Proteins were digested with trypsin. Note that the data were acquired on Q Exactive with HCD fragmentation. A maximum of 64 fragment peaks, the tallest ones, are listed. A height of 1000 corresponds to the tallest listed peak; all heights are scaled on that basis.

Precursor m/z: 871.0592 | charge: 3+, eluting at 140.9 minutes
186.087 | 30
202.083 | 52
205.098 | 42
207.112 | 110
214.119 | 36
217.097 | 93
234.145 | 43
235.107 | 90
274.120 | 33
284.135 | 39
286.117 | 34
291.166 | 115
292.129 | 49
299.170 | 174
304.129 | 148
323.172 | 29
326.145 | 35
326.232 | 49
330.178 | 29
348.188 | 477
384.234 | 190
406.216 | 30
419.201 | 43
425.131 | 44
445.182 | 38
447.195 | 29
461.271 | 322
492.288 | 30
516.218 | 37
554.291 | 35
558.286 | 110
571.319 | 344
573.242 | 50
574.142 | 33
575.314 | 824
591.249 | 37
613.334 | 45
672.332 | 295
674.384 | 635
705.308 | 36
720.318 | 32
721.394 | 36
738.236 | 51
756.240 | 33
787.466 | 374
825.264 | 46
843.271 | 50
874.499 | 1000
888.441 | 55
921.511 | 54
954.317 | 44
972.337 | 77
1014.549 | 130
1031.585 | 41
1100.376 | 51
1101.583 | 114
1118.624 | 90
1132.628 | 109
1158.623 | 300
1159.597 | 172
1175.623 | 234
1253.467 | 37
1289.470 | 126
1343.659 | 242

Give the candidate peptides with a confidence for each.
FSSC(+45.99)GGGGGSFGAGGGFGSR(+0.98)SLVNLGGSK (prob. 0.90)

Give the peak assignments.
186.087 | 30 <int GAG>
202.083 | 52 <int GGS>
205.098 | 42 <int FG>
207.112 | 110 <a2>
214.119 | 36 <int VN>
217.097 | 93 <b2-H2O>
234.145 | 43 <y2>
235.107 | 90 <b2>
274.120 | 33 <int GSF-H2O>
284.135 | 39 <none>
286.117 | 34 <none>
291.166 | 115 <y3>
292.129 | 49 <int GSF>
299.170 | 174 <none>
304.129 | 148 <b3-H2O>
323.172 | 29 <none>
326.145 | 35 <none>
326.232 | 49 <none>
330.178 | 29 <y4-H2O>
348.188 | 477 <y4>
384.234 | 190 <none>
406.216 | 30 <none>
419.201 | 43 <none>
425.131 | 44 <none>
445.182 | 38 <none>
447.195 | 29 <none>
461.271 | 322 <y5>
492.288 | 30 <none>
516.218 | 37 <none>
554.291 | 35 <none>
558.286 | 110 <y6-NH3>
571.319 | 344 <none>
573.242 | 50 <none>
574.142 | 33 <none>
575.314 | 824 <y6>
591.249 | 37 <none>
613.334 | 45 <none>
672.332 | 295 <none>
674.384 | 635 <y7>
705.308 | 36 <none>
720.318 | 32 <none>
721.394 | 36 <none>
738.236 | 51 <b9-H2O>
756.240 | 33 <b9>
787.466 | 374 <y8>
825.264 | 46 <b10-H2O>
843.271 | 50 <b10>
874.499 | 1000 <y9>
888.441 | 55 <none>
921.511 | 54 <none>
954.317 | 44 <none>
972.337 | 77 <b11-H2O>
1014.549 | 130 <y10-NH3>
1031.585 | 41 <y10>
1100.376 | 51 <none>
1101.583 | 114 <y11-NH3>
1118.624 | 90 <y11>
1132.628 | 109 <none>
1158.623 | 300 <none>
1159.597 | 172 <none>
1175.623 | 234 <none>
1253.467 | 37 <none>
1289.470 | 126 <b16>
1343.659 | 242 <none>

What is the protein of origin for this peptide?
Keratin, type II cytoskeletal 1 (KRT1, P04264), residues 46 to 74.